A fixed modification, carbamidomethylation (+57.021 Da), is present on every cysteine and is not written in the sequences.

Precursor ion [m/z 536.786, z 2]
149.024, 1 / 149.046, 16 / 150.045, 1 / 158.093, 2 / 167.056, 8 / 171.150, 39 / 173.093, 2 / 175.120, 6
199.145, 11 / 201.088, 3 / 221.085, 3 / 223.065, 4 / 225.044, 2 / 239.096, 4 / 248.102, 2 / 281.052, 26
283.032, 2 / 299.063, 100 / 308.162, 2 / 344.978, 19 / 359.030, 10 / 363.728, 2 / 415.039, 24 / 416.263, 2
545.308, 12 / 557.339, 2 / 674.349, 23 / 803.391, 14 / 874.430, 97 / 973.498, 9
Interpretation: VVAEEEQLR (prob. 99%)
Modified residues: none | Elemental formula: C45H77N13O17 | Monoisotopic mass: 1071.5560 Da | Matched intensity: 49% | Bond coverage: 7 of 8 | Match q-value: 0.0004 | Species: Mus musculus | Measured neutral mass: 1071.557 Da | Order taken from the database: Q7-L8
Fragment ions: 158.093 = y1-NH3; 171.150 = a2; 173.093 = internal AE-CO; 175.120 = y1; 199.145 = b2; 201.088 = internal AE; 416.263 = y3; 545.308 = y4; 674.349 = y5; 803.391 = y6; 874.430 = y7; 973.498 = y8

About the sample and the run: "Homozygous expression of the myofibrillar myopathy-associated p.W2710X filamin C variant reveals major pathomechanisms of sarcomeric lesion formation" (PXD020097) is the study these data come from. The material is from Mus musculus. Sample conditions: material: soleus muscle fiber sarcoplasm, laser-microdissected; extract: tryptic digest. The proteins underwent trypsin digestion. Data acquired on Q Exactive.